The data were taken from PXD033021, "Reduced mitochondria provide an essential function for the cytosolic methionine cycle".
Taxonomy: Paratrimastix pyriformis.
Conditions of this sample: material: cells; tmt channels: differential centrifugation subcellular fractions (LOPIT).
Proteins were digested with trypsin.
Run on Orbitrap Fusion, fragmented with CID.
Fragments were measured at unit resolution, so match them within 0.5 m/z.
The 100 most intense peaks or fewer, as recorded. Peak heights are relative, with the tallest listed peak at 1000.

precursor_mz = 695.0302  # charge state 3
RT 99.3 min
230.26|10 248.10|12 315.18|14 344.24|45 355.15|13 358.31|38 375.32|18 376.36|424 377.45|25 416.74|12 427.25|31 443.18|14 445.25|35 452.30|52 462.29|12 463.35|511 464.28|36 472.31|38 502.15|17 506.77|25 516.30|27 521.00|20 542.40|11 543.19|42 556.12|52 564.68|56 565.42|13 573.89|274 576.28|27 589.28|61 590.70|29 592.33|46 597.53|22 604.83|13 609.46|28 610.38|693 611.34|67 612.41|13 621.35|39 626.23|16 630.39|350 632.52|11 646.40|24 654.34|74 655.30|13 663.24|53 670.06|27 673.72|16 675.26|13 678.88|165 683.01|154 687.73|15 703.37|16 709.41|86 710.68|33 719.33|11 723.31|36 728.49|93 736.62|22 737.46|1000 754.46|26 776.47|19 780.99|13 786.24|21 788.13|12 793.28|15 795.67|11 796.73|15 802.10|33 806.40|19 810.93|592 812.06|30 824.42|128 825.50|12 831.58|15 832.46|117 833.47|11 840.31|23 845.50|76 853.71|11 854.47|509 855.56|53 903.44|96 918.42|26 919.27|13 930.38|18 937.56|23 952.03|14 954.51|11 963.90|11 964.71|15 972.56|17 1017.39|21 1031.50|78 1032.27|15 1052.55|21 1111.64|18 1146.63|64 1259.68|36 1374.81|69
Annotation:
376.36  y_1
463.35  y_2
610.38  y_3
709.41  y_4
824.42  y_5
937.56  y_6
1052.55  y_7
445.25  b_3
589.28  b_5
646.40  b_6
832.46  b_8
903.44  b_9
452.30  b_9^2+
1031.50  b_10
516.30  b_10^2+
1146.63  b_11
573.89  b_11^2+
1259.68  b_12
630.39  b_12^2+
737.46  b_14^2+
810.93  b_15^2+
854.47  b_16^2+
592.33  y_3-H2O
427.25  b_3-H2O
621.35  b_12-H2O^2+
678.88  b_13-H2O^2+
728.49  b_14-H2O^2+
845.50  b_16-H2O^2+
377.45  y_1 isotope
464.28  y_2 isotope
611.34  y_3 isotope
825.50  y_5 isotope
833.47  b_8 isotope
Candidate: [+229.1629]-GASGSGGEAQDLDVFSK[+229.1629]
Confidence in the match: 0.99
Elemental formula: C83[13C]8H145N21[15N]2O32; Calculated monoisotopic mass: 2082.0635 Da; Error: +2.5 ppm; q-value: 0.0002; Neutral mass: 2082.069 Da